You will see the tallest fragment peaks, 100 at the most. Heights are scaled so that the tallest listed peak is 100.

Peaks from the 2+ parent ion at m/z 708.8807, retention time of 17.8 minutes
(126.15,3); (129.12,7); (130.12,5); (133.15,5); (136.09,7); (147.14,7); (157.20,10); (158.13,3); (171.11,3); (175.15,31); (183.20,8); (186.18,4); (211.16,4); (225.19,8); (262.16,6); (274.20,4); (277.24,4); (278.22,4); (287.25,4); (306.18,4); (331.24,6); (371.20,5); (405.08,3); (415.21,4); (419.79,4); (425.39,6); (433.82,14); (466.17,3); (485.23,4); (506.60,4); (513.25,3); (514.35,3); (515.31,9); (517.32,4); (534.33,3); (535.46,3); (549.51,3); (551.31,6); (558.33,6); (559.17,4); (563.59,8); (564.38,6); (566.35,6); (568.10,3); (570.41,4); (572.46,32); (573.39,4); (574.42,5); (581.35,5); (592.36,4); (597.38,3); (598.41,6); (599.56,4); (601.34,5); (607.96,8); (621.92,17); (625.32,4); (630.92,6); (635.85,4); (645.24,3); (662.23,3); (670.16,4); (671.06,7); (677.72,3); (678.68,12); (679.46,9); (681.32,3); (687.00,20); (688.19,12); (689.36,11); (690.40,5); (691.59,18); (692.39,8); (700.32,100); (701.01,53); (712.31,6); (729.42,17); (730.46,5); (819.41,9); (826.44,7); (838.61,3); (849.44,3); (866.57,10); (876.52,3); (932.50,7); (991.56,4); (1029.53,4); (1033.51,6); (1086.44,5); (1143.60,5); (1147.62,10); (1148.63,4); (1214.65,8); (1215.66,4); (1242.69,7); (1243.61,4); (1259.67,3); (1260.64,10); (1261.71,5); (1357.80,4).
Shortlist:
* RINTLMHYNVR (confidence 99%)
Modified residues: none
Formula: C61H101N21O16S
Monoisotopic mass: 1415.7456 Da
Matched intensity: 47%
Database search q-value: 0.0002
Precursor neutral mass: 1415.747 Da
Ions assigned: 129.12 -> a1; 136.09 -> Imm-Y; 157.20 -> y1-H2O; 175.15 -> y1; 274.20 -> y2; 371.20 -> y3-NH3; 433.82 -> b7++; 485.23 -> b4; 515.31 -> b8++; 517.32 -> y8++; 534.33 -> y4-NH3; 551.31 -> y4; 570.41 -> a5; 572.46 -> b9++; 581.35 -> b5-NH3; 598.41 -> b5; 621.92 -> b10++ or y10-H2O++; 700.32 -> p-H2O++; 712.31 -> b6-NH3; 729.42 -> b6; 730.46 -> b6 isotope; 819.41 -> y6; 849.44 -> b7-NH3; 866.57 -> b7; 932.50 -> y7; 1029.53 -> b8; 1033.51 -> y8; 1143.60 -> b9; 1147.62 -> y9; 1148.63 -> y9 isotope; 1214.65 -> a10; 1260.64 -> y10; 1261.71 -> y10 isotope

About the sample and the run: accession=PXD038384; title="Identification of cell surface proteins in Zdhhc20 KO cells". Sample from Mus musculus. Sample conditions: material: pancreatic cancer cells; genotype: wild type (parental); extract: cell surface biotinylation enrichment. Proteins were subjected to digestion with trypsin. Data were collected with HCD fragmentation on Orbitrap Fusion Lumos. Fragment m/z values are accurate only to about 0.5.